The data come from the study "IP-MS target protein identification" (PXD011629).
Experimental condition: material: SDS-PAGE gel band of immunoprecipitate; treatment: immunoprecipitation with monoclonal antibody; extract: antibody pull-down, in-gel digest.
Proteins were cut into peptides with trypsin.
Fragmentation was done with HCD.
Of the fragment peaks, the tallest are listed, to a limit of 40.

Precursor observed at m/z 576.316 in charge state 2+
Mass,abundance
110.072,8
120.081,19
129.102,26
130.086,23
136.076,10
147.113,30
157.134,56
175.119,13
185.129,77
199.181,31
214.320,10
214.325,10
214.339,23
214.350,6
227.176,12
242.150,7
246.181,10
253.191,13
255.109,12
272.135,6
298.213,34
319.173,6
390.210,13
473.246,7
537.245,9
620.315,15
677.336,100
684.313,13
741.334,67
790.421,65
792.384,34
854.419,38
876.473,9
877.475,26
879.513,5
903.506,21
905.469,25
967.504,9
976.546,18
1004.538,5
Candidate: ALILGFM[Oxidation]AGSR
How sure: very strong
Modifications: oxidation on M7
Matched intensity: 61%
Backbone bonds with an ion: 8 of 10
Observed mass: 1150.617 Da
Order not fixed by the main ion series: A1-L2, G9-S10
Marked peaks:
677.336 → y(7)-CH4SO+
185.129 → b(2)+
741.334 → y(7)+
790.421 → y(8)-CH4SO+
157.134 → a(2)+
854.419 → y(8)+
298.213 → b(3)+
903.506 → y(9)-CH4SO+
120.081 → imm. F
620.315 → y(6)-CH4SO+
390.210 → y(4)+
684.313 → y(6)+
175.119 → y(1)+
537.245 → y(5)+
967.504 → y(9)+
473.246 → y(5)-CH4SO+
319.173 → y(3)+